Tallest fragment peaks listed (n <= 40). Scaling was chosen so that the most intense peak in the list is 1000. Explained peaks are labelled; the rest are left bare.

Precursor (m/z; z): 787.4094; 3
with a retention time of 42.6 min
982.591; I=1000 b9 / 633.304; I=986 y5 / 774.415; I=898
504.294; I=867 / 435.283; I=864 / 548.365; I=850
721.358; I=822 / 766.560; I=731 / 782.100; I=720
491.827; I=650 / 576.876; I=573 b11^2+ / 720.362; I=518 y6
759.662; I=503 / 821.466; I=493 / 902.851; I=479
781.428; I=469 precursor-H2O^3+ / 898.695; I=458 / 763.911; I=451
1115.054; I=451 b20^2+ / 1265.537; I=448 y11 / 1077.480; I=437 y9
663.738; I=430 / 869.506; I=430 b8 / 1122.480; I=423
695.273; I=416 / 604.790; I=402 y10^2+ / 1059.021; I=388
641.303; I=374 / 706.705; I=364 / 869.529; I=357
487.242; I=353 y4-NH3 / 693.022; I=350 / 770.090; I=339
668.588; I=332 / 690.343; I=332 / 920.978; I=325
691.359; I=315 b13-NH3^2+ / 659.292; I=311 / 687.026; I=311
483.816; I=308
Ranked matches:
1. KSLQDIIAILGMDELSEEDKL, probability 0.90
Formula: C102H174N24O37S; Calculated monoisotopic mass: 2359.2192 Da; Precursor error: -5.4 ppm; Share of listed intensity explained: 31%; Protein's organism: Homo sapiens; Observed mass: 2359.206 Da; Residues whose order the peaks leave open: K1-A8, D13-L15, E17-K20

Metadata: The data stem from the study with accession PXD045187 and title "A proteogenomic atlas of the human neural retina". Source species: Homo sapiens. enzyme=chymotrypsin. Instrument for these spectra: timsTOF Pro 2.